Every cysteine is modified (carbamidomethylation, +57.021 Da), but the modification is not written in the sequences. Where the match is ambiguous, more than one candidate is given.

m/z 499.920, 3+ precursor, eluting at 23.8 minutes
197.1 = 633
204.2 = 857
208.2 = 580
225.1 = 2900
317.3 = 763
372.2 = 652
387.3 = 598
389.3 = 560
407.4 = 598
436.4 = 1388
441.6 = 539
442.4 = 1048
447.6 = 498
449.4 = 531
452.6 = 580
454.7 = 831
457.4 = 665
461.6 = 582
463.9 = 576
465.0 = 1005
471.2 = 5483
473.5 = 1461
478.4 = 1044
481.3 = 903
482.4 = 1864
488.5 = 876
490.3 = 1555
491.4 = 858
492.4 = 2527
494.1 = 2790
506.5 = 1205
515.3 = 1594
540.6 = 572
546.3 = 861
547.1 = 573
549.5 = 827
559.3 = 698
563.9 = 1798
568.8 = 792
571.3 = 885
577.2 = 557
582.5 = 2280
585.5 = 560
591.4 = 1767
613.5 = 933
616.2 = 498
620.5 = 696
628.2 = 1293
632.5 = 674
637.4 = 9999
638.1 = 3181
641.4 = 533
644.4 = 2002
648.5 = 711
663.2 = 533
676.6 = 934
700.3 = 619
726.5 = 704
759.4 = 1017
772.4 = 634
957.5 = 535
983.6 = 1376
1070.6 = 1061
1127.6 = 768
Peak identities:
y(2) +GK: 204.2
y(3) +L: 317.3
y(5) +PT: 515.3
y(7) +PN: 726.5
y(9)^2 +RE: 506.5
y(10)^2 +D: 563.9
y(11)^2 +F: 637.4
y(12)^3 +H: 471.2
b(2) +SH: 225.1
b(3) +F: 372.2
b(6) +DRE: 772.4
b(8) +PN: 983.6
b(8)^2: 492.4
b(10)^2 +PT: 591.4
b(12)^2 +LG: 676.6
b(10)-H2O^2: 582.5
a(2): 197.1
precursor-H2O^3: 494.1
Peptide call: SHFDREPNPTLGK
Confidence: high, 98%
Molecular formula: C65H100N20O21
Share of listed intensity explained: 49%
Measured neutral mass: 1496.738 Da
Stretches of unproven order: R5-E6, P7-N8, P9-T10

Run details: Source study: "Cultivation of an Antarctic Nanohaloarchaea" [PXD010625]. Conditions of this sample: run type: fraction series; organism: Candidatus Nanohaloarchaeum antarcticus with Halorubrum lacusprofundi (enrichment co-culture); material: cells (whole cell protein extract); extract: SDS-PAGE gel slice, in-gel trypsin digest; fraction: gel slice 95-175 kDa. Protein digestion was performed with trypsin. Mass spectrometer used: Orbitrap Fusion Lumos. Expect fragment mass errors of up to 0.5 m/z.